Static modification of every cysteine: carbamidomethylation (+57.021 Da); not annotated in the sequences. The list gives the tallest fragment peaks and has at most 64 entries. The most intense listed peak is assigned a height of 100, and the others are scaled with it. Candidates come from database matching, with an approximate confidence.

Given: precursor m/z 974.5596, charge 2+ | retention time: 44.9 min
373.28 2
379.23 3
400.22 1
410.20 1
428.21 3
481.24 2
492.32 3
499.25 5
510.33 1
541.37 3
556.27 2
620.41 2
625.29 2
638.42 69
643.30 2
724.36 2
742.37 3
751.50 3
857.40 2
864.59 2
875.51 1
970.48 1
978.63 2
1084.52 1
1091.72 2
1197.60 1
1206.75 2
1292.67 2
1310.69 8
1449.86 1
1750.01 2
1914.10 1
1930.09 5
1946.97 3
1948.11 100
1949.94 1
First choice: PTTQAGSVDLNLIPPALIK
Confidence: 99%
PTMs: none; Elemental formula: C88H150N22O27; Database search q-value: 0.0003; Taxon: Caulobacter vibrioides; Peptide ends: one end was not made by the enzyme
Peaks accounted for: 373.28 [y3+]; 379.23 [IPPA internal]; 400.22 [a4+]; 410.20 [b4-H2O+]; 428.21 [b4+]; 481.24 [b5-H2O+]; 492.32 [PPALI internal]; 499.25 [b5+]; 541.37 [y5+]; 556.27 [b6+]; 625.29 [b7-H2O+]; 638.42 [y6+]; 643.30 [b7+]; 724.36 [b8-H2O+]; 742.37 [b8+]; 751.50 [y7+]; 857.40 [b9+]; 864.59 [y8+]; 875.51 [y17++]; 970.48 [b10+]; 978.63 [y9+]; 1084.52 [b11+]; 1091.72 [y10+]; 1197.60 [b12+]; 1206.75 [y11+]; 1292.67 [b13-H2O+]; 1310.69 [b13+]; 1449.86 [y14+]; 1750.01 [y17+]; 1948.11 [prec+]

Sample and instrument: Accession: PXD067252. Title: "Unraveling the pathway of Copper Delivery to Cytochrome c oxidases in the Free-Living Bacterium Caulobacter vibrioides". This one is from Caulobacter vibrioides NA1000. Sample conditions: strain: NA1000; material: whole cells. The protein sample was treated with trypsin for digestion. Instrument of acquisition: timsTOF Pro.